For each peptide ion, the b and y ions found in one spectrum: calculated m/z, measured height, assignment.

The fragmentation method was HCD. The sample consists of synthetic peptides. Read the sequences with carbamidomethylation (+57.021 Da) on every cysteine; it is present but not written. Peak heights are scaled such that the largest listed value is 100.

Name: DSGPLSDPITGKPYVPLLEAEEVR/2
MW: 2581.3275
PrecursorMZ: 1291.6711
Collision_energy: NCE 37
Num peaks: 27
175.119 19 y1
260.088 2 b3
274.187 28 y2
357.140 20 b4
403.230 14 y3
470.225 29 b5
532.273 4 y4
557.257 9 b6
603.310 31 y5
672.284 9 b7
732.352 10 y6
769.336 2 b8
845.436 6 y7
850.965 1 y15²⁺
956.033 2 y17²⁺
958.520 3 y8
983.468 2 b10
1013.546 2 y18²⁺
1055.573 75 y9
1154.642 10 y10
1317.705 5 y11
1414.758 100 y12
1527.769 1 b15
1542.853 3 y13
1599.874 11 y14
1700.922 8 y15
1814.006 1 y16

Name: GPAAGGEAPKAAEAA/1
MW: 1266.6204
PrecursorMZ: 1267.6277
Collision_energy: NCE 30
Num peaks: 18
226.119 4 b3
297.156 6 b4
354.177 3 b5
540.241 12 b7
560.304 4 y6
611.278 37 b8
657.357 100 y7
708.331 6 b9
728.394 22 y8
836.426 13 b10
857.436 3 y9
907.463 35 b11
914.458 5 y10
971.479 13 y11
1042.516 10 y12
1107.543 31 b13
1113.553 3 y13
1178.580 29 b14

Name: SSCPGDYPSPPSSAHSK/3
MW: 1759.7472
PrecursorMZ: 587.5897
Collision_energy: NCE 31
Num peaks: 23
147.113 4 y1
175.071 7 b2
234.145 9 y2
335.102 9 b3
357.182 16 y7²⁺
371.204 8 y3
405.709 100 y8²⁺
442.241 3 y4
497.751 9 y10²⁺
529.273 3 y5
579.283 5 y11²⁺
604.203 8 b6
616.305 10 y6
665.307 3 y13²⁺
713.358 64 y7
713.833 33 y14²⁺
767.266 19 b7
793.849 4 y15²⁺
810.410 82 y8
897.442 19 y9
951.351 4 b9
994.495 40 y10
1157.559 4 y11

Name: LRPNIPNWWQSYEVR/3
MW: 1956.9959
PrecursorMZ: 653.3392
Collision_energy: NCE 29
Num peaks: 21
175.119 8 y1
270.192 6 b2
274.187 15 y2
346.216 3 b6²⁺
403.230 9 y3
481.288 9 b4
484.235 1 y7²⁺
496.277 10 b8²⁺
566.293 11 y4
589.317 5 b9²⁺
594.372 42 b5
653.325 100 y5
682.823 9 y10²⁺
781.384 76 y6
805.468 51 b7
967.463 38 y7
991.547 38 b8
1153.542 8 y8
1177.626 9 b9
1267.585 1 y9
1364.638 4 y10

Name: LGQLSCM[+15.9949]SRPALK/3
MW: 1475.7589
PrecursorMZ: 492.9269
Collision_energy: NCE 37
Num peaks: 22
147.113 92 y1
171.113 55 b2
260.197 35 y2
299.171 77 b3
331.234 8 y3
336.214 3 y6²⁺
409.731 8 y7²⁺
412.255 3 b4
428.287 69 y4
489.747 35 y8²⁺
533.263 100 y9²⁺
584.388 26 y5
589.805 44 y10²⁺
653.834 3 y11²⁺
671.420 66 y6
682.345 24 y12²⁺
818.455 40 y7
978.486 32 y8
1049.487 3 b9
1065.518 65 y9
1178.602 18 y10
1217.577 6 b11

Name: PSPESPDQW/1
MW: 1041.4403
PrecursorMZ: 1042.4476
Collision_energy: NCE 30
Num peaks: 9
185.092 15 b2
333.156 18 y2
411.187 11 b4
498.219 26 b5
545.235 100 y4
632.267 44 y5
710.299 19 b7
838.358 18 b8
858.363 100 y7

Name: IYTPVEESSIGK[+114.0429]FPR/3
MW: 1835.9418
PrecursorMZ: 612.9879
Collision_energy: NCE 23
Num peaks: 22
175.119 2 y1
272.172 4 y2
277.155 35 b2
331.193 1 y4²⁺
359.703 4 y5²⁺
378.202 18 b3
416.245 3 y6²⁺
419.240 7 y3
503.277 2 y8²⁺
574.324 2 b5
632.320 3 y10²⁺
661.378 4 y4
681.854 2 y11²⁺
718.399 23 y5
730.381 86 y12²⁺
780.904 100 y13²⁺
831.484 5 y6
862.436 16 y14²⁺
918.516 4 y7
1005.548 2 y8
1134.590 2 y9
1263.633 2 y10

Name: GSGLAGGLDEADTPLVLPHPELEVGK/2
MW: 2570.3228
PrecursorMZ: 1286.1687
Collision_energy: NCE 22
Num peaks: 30
303.203 9 y3
432.245 8 y4
613.330 6 b8
728.357 29 b9
771.425 46 y7
857.400 18 b10
928.437 17 b11
1005.536 93 y9
1036.549 7 y19²⁺
1043.464 100 b12
1065.060 6 y20²⁺
1093.571 32 y21²⁺
1118.620 72 y10
1129.089 17 y22²⁺
1135.071 8 b23²⁺
1144.512 38 b13
1184.605 25 b24²⁺
1185.631 10 y23²⁺
1213.116 9 b25²⁺
1214.142 21 y24²⁺
1217.689 11 y11
1354.649 7 b15
1427.826 52 y13
1453.717 43 b16
1528.873 68 y14
1566.801 39 b17
1643.900 11 y15
1714.937 8 y16
1800.913 13 b19
1843.980 17 y17

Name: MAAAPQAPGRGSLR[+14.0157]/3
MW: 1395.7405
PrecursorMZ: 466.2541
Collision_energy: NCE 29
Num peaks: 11
189.135 4 y1
203.085 17 b2
274.122 17 b3
345.159 2 b4
378.727 2 y7²⁺
414.246 4 y8²⁺
478.275 3 y9²⁺
526.802 87 y10²⁺
562.320 28 y11²⁺
597.839 100 y12²⁺
633.357 65 y13²⁺

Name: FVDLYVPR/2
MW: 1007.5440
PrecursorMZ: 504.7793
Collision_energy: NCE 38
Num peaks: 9
175.119 12 y1
247.144 13 b2
272.172 23 y2
362.171 17 b3
371.240 12 y3
534.303 34 y4
647.388 44 y5
762.414 100 y6
861.483 11 y7